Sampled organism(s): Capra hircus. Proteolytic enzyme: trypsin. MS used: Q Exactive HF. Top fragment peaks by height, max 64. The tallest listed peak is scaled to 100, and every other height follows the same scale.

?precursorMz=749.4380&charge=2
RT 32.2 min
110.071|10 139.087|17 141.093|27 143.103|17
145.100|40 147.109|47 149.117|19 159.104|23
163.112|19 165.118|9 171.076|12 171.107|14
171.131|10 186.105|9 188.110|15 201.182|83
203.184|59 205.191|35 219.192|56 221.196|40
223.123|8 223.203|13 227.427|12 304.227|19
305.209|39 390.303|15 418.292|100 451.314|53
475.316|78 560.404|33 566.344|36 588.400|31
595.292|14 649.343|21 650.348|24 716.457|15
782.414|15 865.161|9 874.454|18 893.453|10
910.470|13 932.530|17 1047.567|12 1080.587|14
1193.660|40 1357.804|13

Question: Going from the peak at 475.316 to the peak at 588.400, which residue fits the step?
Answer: The two peaks differ by 113.084; this matches leucine or isoleucine (L/I), residue mass 113.084.

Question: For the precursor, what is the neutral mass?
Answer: From (m/z − 1.00728) × 2 we get 1496.861 Da.

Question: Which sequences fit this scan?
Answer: [+304.2054]-LGIQTDDK[+304.2054]
Confidence: 99%
Close rivals: none in contention

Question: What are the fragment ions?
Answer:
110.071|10 [?] 139.087|17 [?] 141.093|27 [?] 143.103|17 [?]
145.100|40 [?] 147.109|47 [?] 149.117|19 [?] 159.104|23 [?]
163.112|19 [?] 165.118|9 [?] 171.076|12 [?] 171.107|14 [?]
171.131|10 [?] 186.105|9 [?] 188.110|15 [?] 201.182|83 [?]
203.184|59 [?] 205.191|35 [?] 219.192|56 [?] 221.196|40 [?]
223.123|8 [?] 223.203|13 [?] 227.427|12 [?] 304.227|19 [?]
305.209|39 [intact tag] 390.303|15 [a1] 418.292|100 [b1] 451.314|53 [y1]
475.316|78 [b2] 560.404|33 [a3] 566.344|36 [y2] 588.400|31 [b3]
595.292|14 [?] 649.343|21 [?] 650.348|24 [?] 716.457|15 [b4]
782.414|15 [y4] 865.161|9 [?] 874.454|18 [?] 893.453|10 [y5-NH3]
910.470|13 [y5] 932.530|17 [b6] 1047.567|12 [b7] 1080.587|14 [y7]
1193.660|40 [?] 1357.804|13 [?]